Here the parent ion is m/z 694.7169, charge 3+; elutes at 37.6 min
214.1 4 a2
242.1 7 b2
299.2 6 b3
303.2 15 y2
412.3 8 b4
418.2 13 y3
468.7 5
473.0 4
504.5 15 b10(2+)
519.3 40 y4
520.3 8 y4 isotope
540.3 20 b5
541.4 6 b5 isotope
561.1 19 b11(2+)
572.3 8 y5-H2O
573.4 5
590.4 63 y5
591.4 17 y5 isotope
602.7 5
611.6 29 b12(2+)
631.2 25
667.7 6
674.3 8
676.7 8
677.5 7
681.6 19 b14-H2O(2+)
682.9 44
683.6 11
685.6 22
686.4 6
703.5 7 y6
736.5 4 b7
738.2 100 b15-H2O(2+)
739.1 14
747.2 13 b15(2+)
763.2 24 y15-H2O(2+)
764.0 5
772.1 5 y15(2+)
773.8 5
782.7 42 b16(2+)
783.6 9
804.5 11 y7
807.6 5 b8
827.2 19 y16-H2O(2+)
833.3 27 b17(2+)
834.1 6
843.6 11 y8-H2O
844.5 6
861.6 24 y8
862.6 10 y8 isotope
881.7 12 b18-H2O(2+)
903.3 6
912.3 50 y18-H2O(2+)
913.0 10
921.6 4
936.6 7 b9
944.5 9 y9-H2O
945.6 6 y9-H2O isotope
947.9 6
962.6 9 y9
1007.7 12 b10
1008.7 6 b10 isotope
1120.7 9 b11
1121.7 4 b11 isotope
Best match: [Carbamidomethyl]-LAGLQPVAEALTGTIATDQR (confidence 65%) / anything else (confidence 35%)
Neutral mass: 2081.129 Da

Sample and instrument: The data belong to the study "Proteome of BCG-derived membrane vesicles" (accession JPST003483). Biological source: Mycobacterium tuberculosis variant bovis BCG. Recorded for this sample: strain: BCG; material: membrane vesicles; extract: SDS-PAGE in-gel tryptic digest. The digestion used trypsin. Instrument of acquisition: LTQ Orbitrap Velos Pro. MS2 resolution: low (0.5 m/z tolerance).